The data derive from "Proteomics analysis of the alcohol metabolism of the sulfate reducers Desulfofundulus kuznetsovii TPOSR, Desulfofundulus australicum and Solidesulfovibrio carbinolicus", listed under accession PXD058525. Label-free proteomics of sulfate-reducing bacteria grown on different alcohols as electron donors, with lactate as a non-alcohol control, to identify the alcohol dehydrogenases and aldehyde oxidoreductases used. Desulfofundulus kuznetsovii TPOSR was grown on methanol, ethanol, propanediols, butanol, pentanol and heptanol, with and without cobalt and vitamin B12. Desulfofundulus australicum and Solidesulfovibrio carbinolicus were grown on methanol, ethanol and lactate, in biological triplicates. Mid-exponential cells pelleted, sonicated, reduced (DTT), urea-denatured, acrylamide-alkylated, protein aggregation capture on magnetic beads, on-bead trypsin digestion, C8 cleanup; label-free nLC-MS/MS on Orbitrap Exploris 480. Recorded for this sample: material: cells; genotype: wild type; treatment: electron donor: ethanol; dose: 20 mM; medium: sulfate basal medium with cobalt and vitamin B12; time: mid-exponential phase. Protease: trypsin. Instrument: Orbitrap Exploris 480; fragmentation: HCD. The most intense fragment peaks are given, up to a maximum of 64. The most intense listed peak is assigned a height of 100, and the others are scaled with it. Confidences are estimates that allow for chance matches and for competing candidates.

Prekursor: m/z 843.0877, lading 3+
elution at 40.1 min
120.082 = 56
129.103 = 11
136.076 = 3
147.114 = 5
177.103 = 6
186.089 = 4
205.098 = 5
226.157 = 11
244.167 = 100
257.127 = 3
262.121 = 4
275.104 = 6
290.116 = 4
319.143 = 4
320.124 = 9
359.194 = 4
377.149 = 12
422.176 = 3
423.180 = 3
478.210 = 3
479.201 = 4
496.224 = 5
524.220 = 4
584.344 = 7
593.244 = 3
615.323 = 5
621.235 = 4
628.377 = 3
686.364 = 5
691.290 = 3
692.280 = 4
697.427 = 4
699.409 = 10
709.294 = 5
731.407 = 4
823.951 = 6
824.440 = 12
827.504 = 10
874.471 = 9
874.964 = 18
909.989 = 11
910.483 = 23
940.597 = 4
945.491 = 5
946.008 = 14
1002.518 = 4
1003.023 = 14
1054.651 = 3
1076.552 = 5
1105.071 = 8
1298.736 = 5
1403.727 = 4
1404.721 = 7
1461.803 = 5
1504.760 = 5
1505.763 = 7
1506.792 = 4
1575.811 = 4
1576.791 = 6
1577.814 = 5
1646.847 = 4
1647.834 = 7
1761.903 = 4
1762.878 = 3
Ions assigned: y1 +K at 147.114 | y2 +P at 244.167 | y3 +D at 359.194 | y6 +GVI at 628.377 | y7 +A at 699.409 | y8 +K at 827.504 | y9 +I at 940.597 | y15 at 1646.847 | y15^2+ at 823.951 | y16^2+ +T at 874.471 | y17^2+ +A at 909.989 | y18^2+ +A at 945.491 | y19^2+ +N at 1002.518 | b3 +DGF at 320.124 | b4 +G at 377.149 | b5 +F at 524.220 | b7 +NA at 709.294 | y1-H2O at 129.103 | y2-H2O at 226.157 | b6-NH3 at 621.235 | b7-H2O at 691.290 | b7-NH3 at 692.280 | a5 at 496.224 | internal GF-CO at 177.103 | internal NA at 186.089 | internal GF at 205.098 | internal NAA at 257.127 | internal FN at 262.121 | internal GFN at 319.143 | immonium F at 120.082 | immonium Y at 136.076 | y17^2+ iso1 at 910.483
Call: DGFGFNAATGEYEDLIKAGVIDPK
Confidence in the match: 0.99
Mods: none
Mass error: +5.3 ppm
Explained intensity: 65%
Backbone bonds with an ion: 14 of 23
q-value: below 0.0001
Precursor neutral mass: 2526.241 Da
Order not fixed by the main ion series: D1-F3, G10-L15, G19-I21